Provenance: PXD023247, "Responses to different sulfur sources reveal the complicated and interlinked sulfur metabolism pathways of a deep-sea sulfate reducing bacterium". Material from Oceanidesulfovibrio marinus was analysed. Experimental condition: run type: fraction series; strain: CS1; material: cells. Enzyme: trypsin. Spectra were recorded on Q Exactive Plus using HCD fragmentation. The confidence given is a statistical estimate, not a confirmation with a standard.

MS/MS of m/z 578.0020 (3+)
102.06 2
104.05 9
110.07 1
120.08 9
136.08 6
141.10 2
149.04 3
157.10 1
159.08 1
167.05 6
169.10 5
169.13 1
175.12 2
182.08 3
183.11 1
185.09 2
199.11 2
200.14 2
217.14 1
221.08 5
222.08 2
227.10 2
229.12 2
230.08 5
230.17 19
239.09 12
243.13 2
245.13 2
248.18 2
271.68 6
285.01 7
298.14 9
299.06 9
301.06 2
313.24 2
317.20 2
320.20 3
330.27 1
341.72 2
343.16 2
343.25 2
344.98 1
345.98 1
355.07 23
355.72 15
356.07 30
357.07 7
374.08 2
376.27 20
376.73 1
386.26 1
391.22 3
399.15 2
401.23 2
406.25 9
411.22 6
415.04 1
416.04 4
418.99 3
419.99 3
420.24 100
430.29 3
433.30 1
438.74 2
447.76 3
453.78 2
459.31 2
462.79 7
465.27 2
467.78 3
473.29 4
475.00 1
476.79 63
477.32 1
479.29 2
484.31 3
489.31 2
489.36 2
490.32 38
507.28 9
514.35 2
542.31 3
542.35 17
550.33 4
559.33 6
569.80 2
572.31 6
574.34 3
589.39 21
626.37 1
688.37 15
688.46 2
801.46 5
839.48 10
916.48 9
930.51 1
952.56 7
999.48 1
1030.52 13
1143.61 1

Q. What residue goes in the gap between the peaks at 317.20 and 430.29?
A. They sit 113.09 apart, and that matches leucine or isoleucine (L/I) (residue mass 113.08).

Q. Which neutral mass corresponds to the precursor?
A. 1730.984 Da, i.e. (m/z − 1.00728) × 3.

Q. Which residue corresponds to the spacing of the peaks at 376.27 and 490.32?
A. Taking the difference yields 114.05, in agreement with asparagine (N), residue mass 114.04.

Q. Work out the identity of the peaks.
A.
490.32: y2
589.39: y3
376.27: y1
230.17: cleaved tag
688.37: b4
1030.52: b7
916.48: b6
559.33: b3
801.46: b5
473.29: y2-17
430.29: b2
343.16: internal LDN
102.06: immonium E
317.20: b1
1143.61: b8

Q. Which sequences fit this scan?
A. [TMT6plex]-SLEELDNLVNK[TMT6plex], probability 99%